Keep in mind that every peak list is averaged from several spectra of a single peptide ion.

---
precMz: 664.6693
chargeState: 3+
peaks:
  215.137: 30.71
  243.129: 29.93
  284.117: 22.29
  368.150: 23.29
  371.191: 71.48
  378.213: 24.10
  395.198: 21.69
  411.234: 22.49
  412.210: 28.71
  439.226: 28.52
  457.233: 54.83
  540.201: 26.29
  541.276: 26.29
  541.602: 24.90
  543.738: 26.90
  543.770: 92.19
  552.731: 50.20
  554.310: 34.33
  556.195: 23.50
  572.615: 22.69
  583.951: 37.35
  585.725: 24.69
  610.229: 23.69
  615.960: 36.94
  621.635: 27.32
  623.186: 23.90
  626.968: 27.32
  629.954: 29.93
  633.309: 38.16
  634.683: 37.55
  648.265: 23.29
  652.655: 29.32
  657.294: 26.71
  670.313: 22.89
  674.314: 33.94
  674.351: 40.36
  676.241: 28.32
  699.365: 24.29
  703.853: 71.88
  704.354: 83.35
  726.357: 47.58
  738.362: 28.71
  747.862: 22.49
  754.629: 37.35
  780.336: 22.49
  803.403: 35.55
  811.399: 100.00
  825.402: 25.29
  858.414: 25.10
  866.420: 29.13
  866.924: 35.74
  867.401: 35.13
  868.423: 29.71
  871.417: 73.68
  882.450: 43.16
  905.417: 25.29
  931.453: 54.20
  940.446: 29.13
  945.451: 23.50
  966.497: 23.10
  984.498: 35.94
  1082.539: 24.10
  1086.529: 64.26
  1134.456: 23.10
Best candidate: IEQQSPDIAQGVHGHFTK
ID confidence: fairly confident
Alternative assignments: none close
Molecular formula: C87H134N26O28
Theoretical neutral mass: 1990.9861 Da
Residues whose order the peaks leave open: Q4-S5, P6-I8, A9-Q10, G11-V12, H13-K18
Assigned peaks: a2+ 215.137 | b2+ 243.129 | b3+ 371.191 | y10++ 541.276 | y16+++ 583.951 | y17+++ 626.968 | y13++ 703.853 | y13++ isotope 704.354 | y6+ 726.357 | y14-H2O++ 738.362 | b7-H2O+ 780.336 | y15++ 811.399 | y16-H2O++ 866.420 | y16-NH3++ 866.924 | y8+ 882.450 | y17-NH3++ 931.453

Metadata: Material from Zea mays was analysed. Ion dissociation was performed by CID.